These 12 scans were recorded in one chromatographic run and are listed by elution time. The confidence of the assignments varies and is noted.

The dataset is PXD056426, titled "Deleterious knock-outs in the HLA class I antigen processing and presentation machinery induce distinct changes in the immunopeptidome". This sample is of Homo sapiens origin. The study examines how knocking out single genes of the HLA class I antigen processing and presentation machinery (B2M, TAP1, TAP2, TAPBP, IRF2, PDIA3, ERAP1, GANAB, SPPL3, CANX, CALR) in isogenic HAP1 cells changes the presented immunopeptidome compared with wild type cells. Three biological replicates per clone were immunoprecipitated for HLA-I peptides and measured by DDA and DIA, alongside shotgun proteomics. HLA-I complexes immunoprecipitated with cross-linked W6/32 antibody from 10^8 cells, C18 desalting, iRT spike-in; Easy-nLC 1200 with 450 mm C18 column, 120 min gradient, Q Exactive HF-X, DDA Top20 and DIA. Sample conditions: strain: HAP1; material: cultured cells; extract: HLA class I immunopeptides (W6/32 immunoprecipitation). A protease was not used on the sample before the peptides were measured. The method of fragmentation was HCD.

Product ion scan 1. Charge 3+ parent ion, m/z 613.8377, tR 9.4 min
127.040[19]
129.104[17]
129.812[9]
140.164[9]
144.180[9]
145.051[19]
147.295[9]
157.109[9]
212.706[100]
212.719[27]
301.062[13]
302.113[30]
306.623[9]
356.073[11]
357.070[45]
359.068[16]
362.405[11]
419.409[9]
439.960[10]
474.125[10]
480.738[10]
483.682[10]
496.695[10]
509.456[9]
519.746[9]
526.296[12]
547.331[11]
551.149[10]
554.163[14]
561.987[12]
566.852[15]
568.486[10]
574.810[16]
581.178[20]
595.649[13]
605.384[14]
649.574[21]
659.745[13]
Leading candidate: no reliable match

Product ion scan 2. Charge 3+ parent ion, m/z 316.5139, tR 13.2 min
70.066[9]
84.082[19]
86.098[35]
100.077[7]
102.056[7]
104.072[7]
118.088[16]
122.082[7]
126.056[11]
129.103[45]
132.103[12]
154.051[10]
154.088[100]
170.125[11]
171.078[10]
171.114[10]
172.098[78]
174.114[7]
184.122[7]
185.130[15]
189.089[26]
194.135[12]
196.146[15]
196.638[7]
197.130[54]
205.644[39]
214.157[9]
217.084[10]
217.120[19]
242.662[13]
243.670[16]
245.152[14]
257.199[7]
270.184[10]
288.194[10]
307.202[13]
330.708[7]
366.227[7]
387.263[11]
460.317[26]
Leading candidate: SEASKNAKL, fairly high
Elemental formula: C39H70N12O15 | Explained intensity: 16% | Order not fixed by the main ion series: S1-E2, S4-K8
Interpreted peaks: 86.098 (immonium L/I), 189.089 (a2), 84.082 (immonium K-NH3), 132.103 (y1), 217.084 (b2), 330.708 (y6(2+)), 102.056 (immonium E), 366.227 (y7(2+))

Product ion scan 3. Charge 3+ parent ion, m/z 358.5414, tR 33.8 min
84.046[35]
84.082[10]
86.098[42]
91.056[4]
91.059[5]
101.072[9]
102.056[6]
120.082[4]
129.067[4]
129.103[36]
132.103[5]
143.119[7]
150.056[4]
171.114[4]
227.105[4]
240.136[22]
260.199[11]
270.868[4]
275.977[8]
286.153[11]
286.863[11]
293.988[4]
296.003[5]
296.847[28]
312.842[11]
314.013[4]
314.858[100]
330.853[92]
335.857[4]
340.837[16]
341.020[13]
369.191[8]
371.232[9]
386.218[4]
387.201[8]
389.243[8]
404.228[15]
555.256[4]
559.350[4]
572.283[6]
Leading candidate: RETQGIEKL, high
Elemental formula: C45H80N14O16 | Explained intensity: 30% | Order not fixed by the main ion series: R1-E2
Interpreted peaks: 86.098 (immonium L/I), 84.046 (immonium E-H2O), 286.153 (b2), 260.199 (y2), 84.082 (immonium K-NH3), 371.232 (y3-H2O), 101.072 (immonium Q), 389.243 (y3), 369.191 (b3-H2O), 387.201 (b3), 102.056 (immonium E), 572.283 (b5), 132.103 (y1), 559.350 (y5), 386.218 (y7-NH3(2+)), 555.256 (b5-NH3)

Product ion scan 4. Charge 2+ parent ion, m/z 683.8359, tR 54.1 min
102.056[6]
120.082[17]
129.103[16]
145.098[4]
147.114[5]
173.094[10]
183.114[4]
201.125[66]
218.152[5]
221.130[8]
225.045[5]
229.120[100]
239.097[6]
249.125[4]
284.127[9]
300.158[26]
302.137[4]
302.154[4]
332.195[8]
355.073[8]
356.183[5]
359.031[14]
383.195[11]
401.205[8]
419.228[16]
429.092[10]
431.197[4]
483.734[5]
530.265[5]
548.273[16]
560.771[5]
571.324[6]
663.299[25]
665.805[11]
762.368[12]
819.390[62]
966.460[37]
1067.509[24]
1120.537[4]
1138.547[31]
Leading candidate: no reliable match

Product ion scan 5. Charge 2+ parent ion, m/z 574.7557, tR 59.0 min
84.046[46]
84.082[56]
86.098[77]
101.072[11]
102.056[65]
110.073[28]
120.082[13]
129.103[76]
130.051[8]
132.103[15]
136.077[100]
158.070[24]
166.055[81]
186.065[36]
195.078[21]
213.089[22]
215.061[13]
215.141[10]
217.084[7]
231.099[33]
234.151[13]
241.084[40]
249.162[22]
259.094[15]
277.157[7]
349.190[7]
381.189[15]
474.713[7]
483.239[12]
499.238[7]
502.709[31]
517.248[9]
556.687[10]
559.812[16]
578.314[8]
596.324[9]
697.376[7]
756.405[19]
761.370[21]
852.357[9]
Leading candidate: EEEPFHTIM(+15.99), high
Elemental formula: C50H73N11O18S | Explained intensity: 49% | Order not fixed by the main ion series: P4-F5, H6-I8
Interpreted peaks: 166.055 (y1), 86.098 (immonium L/I), 102.056 (a1), 84.046 (immonium E-H2O), 241.084 (b2-H2O), 231.099 (a2), 110.073 (immonium H), 761.370 (y6), 381.189 (y6(2+)), 259.094 (b2), 120.082 (immonium F), 483.239 (internal PFHT), 215.141 (y2-CH4SO), 852.357 (b7-H2O), 596.324 (internal PFHTI), 517.248 (y4), 349.190 (y6-CH4SO(2+)), 499.238 (y4-H2O), 697.376 (y6-CH4SO)

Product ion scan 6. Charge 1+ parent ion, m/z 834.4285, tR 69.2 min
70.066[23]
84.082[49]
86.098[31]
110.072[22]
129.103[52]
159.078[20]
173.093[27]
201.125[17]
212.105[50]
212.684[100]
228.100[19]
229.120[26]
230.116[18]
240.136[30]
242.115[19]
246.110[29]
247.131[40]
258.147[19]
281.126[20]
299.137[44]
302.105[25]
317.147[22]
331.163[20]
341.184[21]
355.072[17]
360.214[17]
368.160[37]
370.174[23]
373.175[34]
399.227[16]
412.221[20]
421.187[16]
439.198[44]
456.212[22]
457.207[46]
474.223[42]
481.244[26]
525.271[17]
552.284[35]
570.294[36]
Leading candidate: ASATGSLDL, high
Elemental formula: C34H59N9O15 | Explained intensity: 36% | Order not fixed by the main ion series: A1-S2, G5-S6, D8-L9
Interpreted peaks: 457.207 (b6-H2O), 247.131 (y2), 570.294 (b7-H2O), 373.175 (internal GSLD), 86.098 (immonium L/I), 240.136 (internal GSL-H2O), 246.110 (internal TGS), 229.120 (y2-H2O), 370.174 (b5-H2O), 317.147 (internal SATG), 159.078 (b2), 331.163 (b4), 228.100 (internal TGS-H2O), 258.147 (internal GSL), 230.116 (b3), 360.214 (y3)

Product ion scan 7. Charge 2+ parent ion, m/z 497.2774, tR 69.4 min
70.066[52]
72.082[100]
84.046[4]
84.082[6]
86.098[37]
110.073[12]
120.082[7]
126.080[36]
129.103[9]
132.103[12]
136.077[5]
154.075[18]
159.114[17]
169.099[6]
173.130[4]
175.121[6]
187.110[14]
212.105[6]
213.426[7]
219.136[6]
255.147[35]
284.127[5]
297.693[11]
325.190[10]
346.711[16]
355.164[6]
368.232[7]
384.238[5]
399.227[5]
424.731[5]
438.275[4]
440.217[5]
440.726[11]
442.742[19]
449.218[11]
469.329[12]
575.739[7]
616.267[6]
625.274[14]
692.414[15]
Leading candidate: VSDPNLIHV, high
Elemental formula: C44H72N12O14 | Explained intensity: 59% | Order not fixed by the main ion series: V1-S2, P4-L6, H8-V9
Interpreted peaks: 72.082 (immonium V), 70.066 (immonium P), 86.098 (immonium L/I), 255.147 (y2), 159.114 (a2), 346.711 (y6(2+)), 692.414 (y6), 187.110 (b2), 110.073 (immonium H), 325.190 (internal PNL), 368.232 (y3), 169.099 (b2-H2O), 212.105 (internal PN), 284.127 (b3-H2O), 440.217 (internal DPNL), 438.275 (internal PNLI)

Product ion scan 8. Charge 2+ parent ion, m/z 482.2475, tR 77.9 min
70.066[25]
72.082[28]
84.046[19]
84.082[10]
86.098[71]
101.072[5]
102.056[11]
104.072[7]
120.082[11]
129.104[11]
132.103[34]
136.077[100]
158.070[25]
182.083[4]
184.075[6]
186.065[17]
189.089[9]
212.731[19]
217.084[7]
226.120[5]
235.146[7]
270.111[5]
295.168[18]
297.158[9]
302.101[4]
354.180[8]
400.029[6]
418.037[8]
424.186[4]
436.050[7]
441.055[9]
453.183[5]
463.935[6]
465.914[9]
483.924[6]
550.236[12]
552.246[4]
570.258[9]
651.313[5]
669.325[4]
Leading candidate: SEGPAQVYL, high
Elemental formula: C43H66N10O15 | Explained intensity: 66% | Order not fixed by the main ion series: S1-E2, G3-Q6
Interpreted peaks: 136.077 (immonium Y), 86.098 (immonium L/I), 132.103 (y1), 72.082 (immonium V), 70.066 (immonium P), 84.046 (immonium E-H2O), 295.168 (y2), 102.056 (immonium E), 189.089 (a2), 297.158 (internal PAQ), 570.258 (b6), 354.180 (internal GPAQ), 217.084 (b2), 651.313 (b7-H2O), 101.072 (immonium Q), 226.120 (internal GPA), 552.246 (b6-H2O), 669.325 (b7), 424.186 (b5-H2O)

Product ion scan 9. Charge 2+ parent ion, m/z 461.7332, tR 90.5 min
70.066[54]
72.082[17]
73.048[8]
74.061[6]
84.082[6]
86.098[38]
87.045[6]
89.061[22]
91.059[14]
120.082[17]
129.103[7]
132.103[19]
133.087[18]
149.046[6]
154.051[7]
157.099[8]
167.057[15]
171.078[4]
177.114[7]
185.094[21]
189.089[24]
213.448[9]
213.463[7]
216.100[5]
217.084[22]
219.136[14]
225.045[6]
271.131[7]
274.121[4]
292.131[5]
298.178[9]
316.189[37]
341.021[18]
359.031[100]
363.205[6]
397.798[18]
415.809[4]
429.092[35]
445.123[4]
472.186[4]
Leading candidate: SEFSGVPSL, low / TDYQVPSL, very low / TDNYIPSL, very low
Different peptides fit this precursor.
Interpreted peaks, taking the likeliest candidate: 70.066 (immonium P), 86.098 (immonium L/I), 316.189 (y3), 189.089 (a2), 217.084 (b2), 132.103 (y1), 72.082 (immonium V), 120.082 (immonium F), 219.136 (y2), 298.178 (y3-H2O), 292.131 (internal FSG), 274.121 (internal FSG-H2O)

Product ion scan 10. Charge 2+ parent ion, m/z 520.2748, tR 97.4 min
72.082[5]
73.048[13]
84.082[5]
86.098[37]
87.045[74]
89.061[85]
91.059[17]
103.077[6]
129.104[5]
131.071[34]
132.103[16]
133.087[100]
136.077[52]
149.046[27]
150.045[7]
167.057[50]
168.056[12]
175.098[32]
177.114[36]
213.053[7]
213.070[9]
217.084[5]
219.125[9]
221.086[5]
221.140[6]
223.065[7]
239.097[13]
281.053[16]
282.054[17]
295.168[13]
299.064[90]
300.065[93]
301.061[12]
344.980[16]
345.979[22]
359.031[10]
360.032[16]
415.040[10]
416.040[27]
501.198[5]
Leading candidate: SESSQLLYL, fairly high
Elemental formula: C46H74N10O17 | Explained intensity: 13% | Order not fixed by the main ion series: S1-E2, S3-L7
Interpreted peaks: 136.077 (immonium Y), 86.098 (immonium L/I), 132.103 (y1), 295.168 (y2), 217.084 (b2), 501.198 (b5-H2O)

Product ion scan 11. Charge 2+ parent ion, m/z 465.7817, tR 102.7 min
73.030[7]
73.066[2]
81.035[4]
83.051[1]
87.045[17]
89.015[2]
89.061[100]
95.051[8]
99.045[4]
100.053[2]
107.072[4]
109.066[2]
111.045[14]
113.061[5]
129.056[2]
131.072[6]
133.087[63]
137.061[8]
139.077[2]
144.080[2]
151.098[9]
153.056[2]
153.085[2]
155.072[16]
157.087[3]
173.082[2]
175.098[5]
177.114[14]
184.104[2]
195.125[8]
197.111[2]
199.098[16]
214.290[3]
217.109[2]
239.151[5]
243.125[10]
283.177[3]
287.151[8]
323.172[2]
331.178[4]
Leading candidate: no confident match

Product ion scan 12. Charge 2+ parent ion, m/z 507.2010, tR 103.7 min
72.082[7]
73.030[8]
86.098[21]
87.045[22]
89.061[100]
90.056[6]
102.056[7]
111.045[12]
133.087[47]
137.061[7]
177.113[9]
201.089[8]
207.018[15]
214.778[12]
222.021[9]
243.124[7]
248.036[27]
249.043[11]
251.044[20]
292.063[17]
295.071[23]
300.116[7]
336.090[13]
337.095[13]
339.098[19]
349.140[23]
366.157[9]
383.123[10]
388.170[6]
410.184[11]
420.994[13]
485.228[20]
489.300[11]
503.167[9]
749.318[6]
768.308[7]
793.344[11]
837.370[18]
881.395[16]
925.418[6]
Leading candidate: unknown